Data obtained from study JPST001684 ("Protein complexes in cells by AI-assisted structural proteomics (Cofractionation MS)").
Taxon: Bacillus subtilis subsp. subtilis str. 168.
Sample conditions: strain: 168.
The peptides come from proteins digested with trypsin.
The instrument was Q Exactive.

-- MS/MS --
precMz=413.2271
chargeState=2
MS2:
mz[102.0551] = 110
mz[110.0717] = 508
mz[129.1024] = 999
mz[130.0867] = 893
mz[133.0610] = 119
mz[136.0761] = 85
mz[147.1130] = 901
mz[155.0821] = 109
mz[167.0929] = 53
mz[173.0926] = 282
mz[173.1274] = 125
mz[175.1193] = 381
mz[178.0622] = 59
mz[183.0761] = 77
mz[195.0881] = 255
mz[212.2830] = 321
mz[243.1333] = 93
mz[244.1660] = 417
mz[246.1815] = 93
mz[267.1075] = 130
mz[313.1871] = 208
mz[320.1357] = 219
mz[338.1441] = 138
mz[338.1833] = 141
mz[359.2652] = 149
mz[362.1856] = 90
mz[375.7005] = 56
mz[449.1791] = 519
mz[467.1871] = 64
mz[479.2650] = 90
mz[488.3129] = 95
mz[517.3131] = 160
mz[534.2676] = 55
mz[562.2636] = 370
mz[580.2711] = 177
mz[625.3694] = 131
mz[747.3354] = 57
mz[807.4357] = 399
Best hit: EAHELVK (confidence 0.99)
Elemental formula: C36H60N10O12; Calculated monoisotopic mass: 824.4392 Da; Intensity explained: 68%; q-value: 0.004; Taxon: Bacillus subtilis; Observed mass: 824.440 Da
Fragment annotation: 147.1130 y_1, 246.1815 y_2, 359.2652 y_3, 488.3129 y_4, 625.3694 y_5, 313.1871 y_5 2+, 338.1441 b_3, 467.1871 b_4, 580.2711 b_5, 129.1024 y_1-H2O, 130.0867 y_1-NH3, 183.0761 b_2-H2O, 320.1357 b_3-H2O, 449.1791 b_4-H2O, 562.2636 b_5-H2O, 102.0551 a_1, 173.0926 a_2, 243.1333 internal EL, 267.1075 internal HE, 479.2650 internal HELV, 110.0717 Imm-H